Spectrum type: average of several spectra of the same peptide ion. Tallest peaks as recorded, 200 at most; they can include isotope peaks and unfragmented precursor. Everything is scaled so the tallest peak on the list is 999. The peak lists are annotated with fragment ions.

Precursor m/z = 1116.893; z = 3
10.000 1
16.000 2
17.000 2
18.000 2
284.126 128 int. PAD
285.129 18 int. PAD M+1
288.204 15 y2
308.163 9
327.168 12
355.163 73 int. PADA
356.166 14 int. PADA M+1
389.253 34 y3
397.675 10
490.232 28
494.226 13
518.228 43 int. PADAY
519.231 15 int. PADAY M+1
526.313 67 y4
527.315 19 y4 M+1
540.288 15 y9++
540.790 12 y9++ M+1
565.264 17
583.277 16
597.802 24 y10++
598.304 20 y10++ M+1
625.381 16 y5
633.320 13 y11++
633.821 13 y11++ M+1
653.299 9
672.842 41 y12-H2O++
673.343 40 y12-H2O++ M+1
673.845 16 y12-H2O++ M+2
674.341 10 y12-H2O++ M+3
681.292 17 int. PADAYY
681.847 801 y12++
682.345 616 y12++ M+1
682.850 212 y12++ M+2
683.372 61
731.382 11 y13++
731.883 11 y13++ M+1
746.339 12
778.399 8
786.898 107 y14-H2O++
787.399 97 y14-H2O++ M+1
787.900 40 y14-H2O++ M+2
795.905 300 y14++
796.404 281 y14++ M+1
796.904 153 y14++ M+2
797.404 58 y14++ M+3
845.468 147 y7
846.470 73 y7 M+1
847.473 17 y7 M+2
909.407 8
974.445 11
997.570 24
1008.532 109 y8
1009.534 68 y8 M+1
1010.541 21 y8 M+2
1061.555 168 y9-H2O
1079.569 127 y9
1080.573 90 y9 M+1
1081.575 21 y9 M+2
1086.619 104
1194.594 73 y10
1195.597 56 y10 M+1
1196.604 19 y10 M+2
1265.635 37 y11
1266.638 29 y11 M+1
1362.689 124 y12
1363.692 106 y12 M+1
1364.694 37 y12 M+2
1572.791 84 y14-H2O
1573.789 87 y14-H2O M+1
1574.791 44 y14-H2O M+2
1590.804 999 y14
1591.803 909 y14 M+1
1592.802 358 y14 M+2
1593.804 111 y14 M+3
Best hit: M[Oxidation]SNNIRIEEDLLGTREVPADAYYGVHTLR
Match confidence: probable
Alternatives: none found
Modifications: oxidation on M1 | Calculated mass: 3347.6568 Da | Intensity explained: 95% | Bonds covered: 12 of 28 | Species: Escherichia coli | Stretches of unproven order: M1-R15, Y23-G24, L28-R29

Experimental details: Sample: Escherichia coli. Note that fragmentation was by HCD.